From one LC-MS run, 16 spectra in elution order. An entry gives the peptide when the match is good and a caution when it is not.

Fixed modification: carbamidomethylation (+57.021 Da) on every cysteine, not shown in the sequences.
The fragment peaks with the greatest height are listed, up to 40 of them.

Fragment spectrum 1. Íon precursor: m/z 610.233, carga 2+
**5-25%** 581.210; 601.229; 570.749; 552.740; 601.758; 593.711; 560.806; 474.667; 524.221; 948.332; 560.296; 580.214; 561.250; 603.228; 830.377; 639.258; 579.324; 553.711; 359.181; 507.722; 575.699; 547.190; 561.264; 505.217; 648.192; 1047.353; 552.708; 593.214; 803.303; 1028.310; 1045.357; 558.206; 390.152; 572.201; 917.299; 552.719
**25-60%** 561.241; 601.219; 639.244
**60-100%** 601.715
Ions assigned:
  474.67 y6++
  524.22 b4+
  552.72 y7++
  561.24 p-H3PO4++
  581.21 y3+
  601.23 p-H2O++
  601.72 p-NH3++
  639.24 b5+
  948.33 y6+
  1028.31 b7-NH3+
  1045.36 b7+
Interpretation: DRHDDY[+79.9663]YR
Chance of being right: 0.55
Also possible: DRHDDYY[+79.9663]R 0.45
Positional isomers that this scan does not fully resolve.

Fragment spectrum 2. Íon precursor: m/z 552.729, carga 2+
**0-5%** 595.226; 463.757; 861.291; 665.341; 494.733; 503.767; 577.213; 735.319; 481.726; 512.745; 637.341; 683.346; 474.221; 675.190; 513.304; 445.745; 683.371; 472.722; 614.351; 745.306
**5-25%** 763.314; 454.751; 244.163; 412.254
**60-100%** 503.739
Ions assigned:
  244.16 y2+
  412.25 y4+
  503.74 p-H3PO4++
  513.30 y5+
  595.23 b5-H3PO4+
  614.35 y6+
  675.19 b5-H2O+
  683.37 y7-H3PO4+
  763.31 b7-H3PO4+
  861.29 b7+
Interpretation: S[+79.9663]RS[+79.9663]TTPAPK
Chance of being right: 0.95
Also possible: none found
Mods: phosphorylation on S1 and phosphorylation on S3
Formula: C39H71N13O20P2
Calculated monoisotopic mass: 1103.4414 Da
Explained intensity: 74%

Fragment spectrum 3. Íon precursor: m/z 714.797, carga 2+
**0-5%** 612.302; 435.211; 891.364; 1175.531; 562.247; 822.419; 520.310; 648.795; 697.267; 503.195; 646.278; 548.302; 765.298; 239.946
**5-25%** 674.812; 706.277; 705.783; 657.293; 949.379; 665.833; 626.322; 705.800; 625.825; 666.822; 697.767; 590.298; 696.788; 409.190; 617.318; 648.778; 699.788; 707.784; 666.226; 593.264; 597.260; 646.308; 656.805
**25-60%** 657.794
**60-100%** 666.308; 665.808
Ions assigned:
  646.28 b5-H2O+
  665.81 p-H3PO4++
  666.31 p-H3PO4++ isotope
  705.78 p-H2O++
  706.28 p-NH3++
  765.30 y5+
  949.38 y7+
Interpretation: RRS[+79.9663]PSPYY[+79.9663]SR
Chance of being right: 0.30
Also possible: RRS[+79.9663]PSPY[+79.9663]YSR 0.25; another sequence or form 0.45
Positional isomers that this scan does not fully resolve.

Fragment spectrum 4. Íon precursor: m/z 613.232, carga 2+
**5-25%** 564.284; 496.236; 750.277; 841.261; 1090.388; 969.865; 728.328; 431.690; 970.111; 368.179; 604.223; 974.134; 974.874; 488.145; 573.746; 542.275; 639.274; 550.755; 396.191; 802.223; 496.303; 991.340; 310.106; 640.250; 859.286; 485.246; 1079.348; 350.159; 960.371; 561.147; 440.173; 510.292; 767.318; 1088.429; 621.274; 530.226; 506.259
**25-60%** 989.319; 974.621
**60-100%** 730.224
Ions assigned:
  350.16 b3-H2O+
  368.18 b3+
  496.24 b4+
  604.22 p-H2O++
  730.22 y4+
  841.26 y5-NH3+
  989.32 y6+
  1079.35 b7+
Interpretation: HVMQPY[+79.9663]Y[+79.9663]K
Chance of being right: 0.99
Also possible: none found
Mods: phosphorylation on Y6 and phosphorylation on Y7
Formula: C50H74N12O18P2S
Calculated monoisotopic mass: 1224.4440 Da
Explained intensity: 35%

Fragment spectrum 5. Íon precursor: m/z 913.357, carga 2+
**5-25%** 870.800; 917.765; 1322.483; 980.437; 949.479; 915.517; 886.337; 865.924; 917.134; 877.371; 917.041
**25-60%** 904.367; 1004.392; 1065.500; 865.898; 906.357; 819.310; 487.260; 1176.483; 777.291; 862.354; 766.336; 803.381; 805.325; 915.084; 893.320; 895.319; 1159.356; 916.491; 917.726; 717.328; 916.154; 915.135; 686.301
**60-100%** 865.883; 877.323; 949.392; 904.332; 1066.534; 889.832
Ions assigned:
  805.33 y6+
  819.31 y13++
  862.35 y7+
  877.32 b7+
  904.37 p-H2O++
  949.39 y8+
  1322.48 y11+
Interpretation: STWEEEDSGY[+79.9663]GSSRR
Chance of being right: 0.70
Also possible: STWEEEDSGYGS[+79.9663]SRR 0.10; STWEEEDSGYGSS[+79.9663]RR 0.10
Positional isomers that this scan does not fully resolve.

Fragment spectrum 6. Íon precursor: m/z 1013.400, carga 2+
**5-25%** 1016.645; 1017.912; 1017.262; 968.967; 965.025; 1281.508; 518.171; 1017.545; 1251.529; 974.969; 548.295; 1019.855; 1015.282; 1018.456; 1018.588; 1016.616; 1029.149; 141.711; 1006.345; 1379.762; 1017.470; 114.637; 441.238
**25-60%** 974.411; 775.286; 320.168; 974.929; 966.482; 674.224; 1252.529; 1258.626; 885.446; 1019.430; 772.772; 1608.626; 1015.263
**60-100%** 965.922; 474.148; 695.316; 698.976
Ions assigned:
  320.17 b2+
  695.32 b5+
  1608.63 y14-H3PO4+
Interpretation: YRPYDGAAS[+79.9663]AY[+79.9663]AQNYR
Chance of being right: 0.15
Also possible: YRPY[+79.9663]DGAAS[+79.9663]AYAQNYR 0.15; YRPY[+79.9663]DGAASAYAQNY[+79.9663]R 0.10; YRPY[+79.9663]DGAASAY[+79.9663]AQNYR 0.10; another sequence or form 0.50
Positional isomers that this scan does not fully resolve.

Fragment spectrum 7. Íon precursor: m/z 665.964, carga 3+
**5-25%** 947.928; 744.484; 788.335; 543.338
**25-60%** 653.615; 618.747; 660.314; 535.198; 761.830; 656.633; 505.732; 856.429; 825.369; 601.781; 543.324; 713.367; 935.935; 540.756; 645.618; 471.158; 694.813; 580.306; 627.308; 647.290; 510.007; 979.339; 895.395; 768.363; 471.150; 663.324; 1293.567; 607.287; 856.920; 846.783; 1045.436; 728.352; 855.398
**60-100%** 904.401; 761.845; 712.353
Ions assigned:
  627.31 b13++
  647.29 y11++
  825.37 y14++
  895.40 y16-H2O++
  904.40 y16++
  947.93 y17++
  1293.57 y11+
Interpretation: TSSAQVEGGVHSLHSY[+79.9663]EK
Chance of being right: 0.65
Also possible: TSSAQVEGGVHSLHS[+79.9663]YEK 0.15; TSSAQVEGGVHS[+79.9663]LHSYEK 0.05
Positional isomers that this scan does not fully resolve.

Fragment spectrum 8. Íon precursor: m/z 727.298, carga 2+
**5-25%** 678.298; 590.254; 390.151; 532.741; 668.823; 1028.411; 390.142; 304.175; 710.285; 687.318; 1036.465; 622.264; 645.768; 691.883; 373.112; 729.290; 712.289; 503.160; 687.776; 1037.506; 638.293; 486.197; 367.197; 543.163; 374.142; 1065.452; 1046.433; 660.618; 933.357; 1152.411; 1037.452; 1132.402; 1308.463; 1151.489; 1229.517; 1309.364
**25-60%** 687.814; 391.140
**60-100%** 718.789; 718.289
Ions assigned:
  304.18 b2+
  373.11 y2-NH3+
  390.14 y2+
  486.20 y3-NH3+
  590.25 y4+
  678.30 p-H3PO4++
  718.29 p-H2O++
  718.79 p-NH3++
  933.36 b7-H2O+
  1046.43 b8-H2O+
  1132.40 y8-H2O+
Interpretation: RFTEY[+79.9663]SSLY[+79.9663]K
Chance of being right: 0.55
Also possible: RFTEYS[+79.9663]SLY[+79.9663]K 0.10; RFTEY[+79.9663]SS[+79.9663]LYK 0.05; RFTEY[+79.9663]S[+79.9663]SLYK 0.05; another sequence or form 0.25
Positional isomers that this scan does not fully resolve.

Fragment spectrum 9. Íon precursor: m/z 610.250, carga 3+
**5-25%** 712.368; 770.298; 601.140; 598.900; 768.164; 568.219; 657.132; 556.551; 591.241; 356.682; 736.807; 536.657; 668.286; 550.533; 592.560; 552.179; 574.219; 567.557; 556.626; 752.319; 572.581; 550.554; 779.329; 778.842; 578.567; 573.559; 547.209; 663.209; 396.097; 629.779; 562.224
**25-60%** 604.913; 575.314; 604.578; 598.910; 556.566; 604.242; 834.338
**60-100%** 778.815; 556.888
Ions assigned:
  575.31 y5+
  591.24 y14+++
  604.24 p-H2O+++
  604.58 p-NH3+++
  604.91 p-NH3+++ isotope
  712.37 y6+
  770.30 y12-NH3++
  778.82 y12++
  834.34 y13-NH3++
Interpretation: GSQSY[+79.9663]Y[+79.9663]TVAHAISER
Chance of being right: 0.45
Also possible: another sequence or form 0.55

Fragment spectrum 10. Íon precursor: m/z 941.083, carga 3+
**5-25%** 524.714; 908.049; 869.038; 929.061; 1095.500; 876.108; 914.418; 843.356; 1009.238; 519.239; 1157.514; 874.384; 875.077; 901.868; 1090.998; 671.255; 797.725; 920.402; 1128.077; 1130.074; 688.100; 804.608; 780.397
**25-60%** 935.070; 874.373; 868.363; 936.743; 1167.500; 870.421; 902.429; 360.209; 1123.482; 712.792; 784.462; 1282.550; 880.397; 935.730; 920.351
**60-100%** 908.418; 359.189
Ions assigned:
  359.19 b4+
  519.24 y10-H3PO4++
  524.71 y9++
  712.79 y13++
  874.37 y25+++
  908.05 y26+++
  908.42 p-H3PO4+++
  935.07 p-H2O+++
  1167.50 y22++
  1282.55 y24++
Interpretation: VTGTEGSSSTLVDYTSTSS[+79.9663]TGGS[+79.9663]PVRK
Chance of being right: 0.20
Also possible: VTGTEGSSSTLVDYTSTS[+79.9663]STGGS[+79.9663]PVRK 0.10; VTGTEGSSSTLVDYTSTSST[+79.9663]GGS[+79.9663]PVRK 0.05; another sequence or form 0.65
Positional isomers that this scan does not fully resolve.

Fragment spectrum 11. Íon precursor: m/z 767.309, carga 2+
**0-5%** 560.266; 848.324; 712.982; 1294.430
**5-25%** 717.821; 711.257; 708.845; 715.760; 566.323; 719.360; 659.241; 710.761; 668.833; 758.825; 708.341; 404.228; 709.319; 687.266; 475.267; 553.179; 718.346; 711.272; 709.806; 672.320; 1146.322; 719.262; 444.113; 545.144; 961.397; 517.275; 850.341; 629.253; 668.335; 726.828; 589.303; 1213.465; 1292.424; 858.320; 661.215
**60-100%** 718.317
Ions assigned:
  404.23 y3+
  444.11 int. Y[+79.9663]EA
  475.27 y4+
  687.27 b5+
  710.76 y10++
  711.26 y10++ isotope
  718.32 p-H3PO4++
  1292.42 y9+
Interpretation: IKSY[+79.9663]DY[+79.9663]EAWAK
Chance of being right: 0.75
Also possible: IKS[+79.9663]YDY[+79.9663]EAWAK 0.20
Positional isomers that this scan does not fully resolve.

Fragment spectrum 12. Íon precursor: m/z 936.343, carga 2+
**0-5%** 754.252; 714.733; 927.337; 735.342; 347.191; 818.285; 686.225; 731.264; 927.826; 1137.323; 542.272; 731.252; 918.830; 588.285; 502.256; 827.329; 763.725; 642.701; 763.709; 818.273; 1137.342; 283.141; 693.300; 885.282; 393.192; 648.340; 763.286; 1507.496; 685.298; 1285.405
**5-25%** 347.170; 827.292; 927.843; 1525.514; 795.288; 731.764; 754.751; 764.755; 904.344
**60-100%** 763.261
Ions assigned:
  283.14 int. QPG
  347.17 b3+
  393.19 y3+
  588.29 b6+
  642.70 y8++
  686.23 y9++
  714.73 y10++
  731.26 y11-CH4SO++
  735.34 b7+
  754.25 y11-H2O++
  754.75 y11-NH3++
  763.26 y11++
  795.29 y12-CH4SO++
  818.29 y12-H2O++
  827.29 y12++
  904.34 p-CH4SO++
  927.34 p-H2O++
  927.83 p-NH3++
  1137.34 y7+
  1507.50 y11-H2O+
  1525.51 y11+
Interpretation: FAQPGSFEY[+79.9663]EY[+79.9663]AM[+15.9949]R
Chance of being right: 0.98
Also possible: none found
Mods: phosphorylation on Y9, phosphorylation on Y11 and oxidation on M13
Formula: C78H108N18O30P2S
Calculated monoisotopic mass: 1870.6675 Da
Explained intensity: 77%

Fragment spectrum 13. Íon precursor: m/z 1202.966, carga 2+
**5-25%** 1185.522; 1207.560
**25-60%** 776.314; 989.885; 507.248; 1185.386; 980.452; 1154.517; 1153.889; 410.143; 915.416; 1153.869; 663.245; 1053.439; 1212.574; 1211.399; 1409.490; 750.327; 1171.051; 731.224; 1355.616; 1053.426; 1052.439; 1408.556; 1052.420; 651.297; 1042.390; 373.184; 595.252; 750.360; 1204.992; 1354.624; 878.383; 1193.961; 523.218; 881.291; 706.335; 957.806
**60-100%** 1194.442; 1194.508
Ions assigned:
  410.14 b3+
  523.22 b4+
  750.33 y6+
  878.38 y7+
  989.89 y16-NH3++
  1193.96 p-H2O++
  1194.44 p-NH3++
  1194.51 y10+
  1211.40 b9+
  1409.49 b11-NH3+
Interpretation: YDMLQMDY[+79.9663]ATNTQDEEETK
Chance of being right: 0.80
Also possible: YDMLQMDYAT[+79.9663]NTQDEEETK 0.10
Positional isomers that this scan does not fully resolve.

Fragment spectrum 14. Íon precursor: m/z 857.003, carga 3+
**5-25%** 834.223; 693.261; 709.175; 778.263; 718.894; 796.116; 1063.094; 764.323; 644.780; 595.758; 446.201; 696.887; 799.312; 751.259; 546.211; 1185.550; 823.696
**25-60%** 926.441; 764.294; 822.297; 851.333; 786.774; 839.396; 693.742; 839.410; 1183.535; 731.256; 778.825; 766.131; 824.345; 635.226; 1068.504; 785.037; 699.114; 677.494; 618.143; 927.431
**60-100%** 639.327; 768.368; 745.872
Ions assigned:
  639.33 y5+
  693.74 b12++
  745.87 y14++
  751.26 b13++
  768.37 y6+
  786.77 b14++
  822.30 b15++
  824.35 p-H3PO4+++
  839.41 y7+
  851.33 p-NH3+++
  926.44 y8+
  1068.50 y10+
  1183.54 y11+
Interpretation: TATCHS[+79.9663]SSS[+79.9663]PPIDAASAEPYGFR
Chance of being right: 0.20
Also possible: T[+79.9663]ATCHSSSS[+79.9663]PPIDAASAEPYGFR 0.15; TATCHSS[+79.9663]SS[+79.9663]PPIDAASAEPYGFR 0.15; TATCHSSS[+79.9663]S[+79.9663]PPIDAASAEPYGFR 0.05; another sequence or form 0.45
Positional isomers that this scan does not fully resolve.

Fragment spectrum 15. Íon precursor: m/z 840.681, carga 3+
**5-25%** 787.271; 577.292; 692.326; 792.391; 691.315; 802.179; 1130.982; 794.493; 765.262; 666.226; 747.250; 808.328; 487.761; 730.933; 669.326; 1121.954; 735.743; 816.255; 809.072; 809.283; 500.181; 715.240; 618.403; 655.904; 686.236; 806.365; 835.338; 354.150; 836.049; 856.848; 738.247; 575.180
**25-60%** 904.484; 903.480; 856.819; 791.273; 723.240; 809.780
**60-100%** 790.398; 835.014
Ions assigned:
  487.76 y9++
  500.18 b4-H2O+
  577.29 y5+
  669.33 y12++
  691.32 y6+
  723.24 b11++
  765.26 b12-NH3++
  790.40 y7+
  809.28 b13++
  835.01 p-NH3+++
  856.82 b14-H2O++
  903.48 y8+
  904.48 y8+ isotope
  1121.95 y19-NH3++
Interpretation: EMEQNNGHY[+79.9663]FDTAIVNSDLDK
Chance of being right: 0.85
Also possible: another sequence or form 0.15
Mods: phosphorylation on Y9
Formula: C103H155N28O42PS
Calculated monoisotopic mass: 2519.0312 Da
Explained intensity: 50%

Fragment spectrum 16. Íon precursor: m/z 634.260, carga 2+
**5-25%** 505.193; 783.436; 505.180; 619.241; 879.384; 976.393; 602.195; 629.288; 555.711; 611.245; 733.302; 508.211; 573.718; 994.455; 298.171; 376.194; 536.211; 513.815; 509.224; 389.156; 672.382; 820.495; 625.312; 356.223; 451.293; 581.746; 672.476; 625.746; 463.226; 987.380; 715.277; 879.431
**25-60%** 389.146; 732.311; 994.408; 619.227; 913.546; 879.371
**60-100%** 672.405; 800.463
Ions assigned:
  389.15 b3+
  505.18 y3+
  536.21 b4+
  581.75 y8-H2O++
  602.20 y4-NH3+
  619.23 y4+
  625.75 p-NH3++
  715.28 y5-NH3+
  732.31 y5+
  879.37 y6+
  976.39 y7-H2O+
  994.41 y7+
Interpretation: SWDFLNSY[+79.9663]R
Chance of being right: 0.99
Also possible: none found
Mods: phosphorylation on Y8
Formula: C55H75N14O19P
Calculated monoisotopic mass: 1266.5071 Da
Explained intensity: 36%

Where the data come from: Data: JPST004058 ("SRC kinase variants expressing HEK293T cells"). Derived from Homo sapiens. Recorded for this sample: strain: HEK293T; material: cell lysate; extract: TiO2 phosphopeptide enrichment. Digestion was done with trypsin.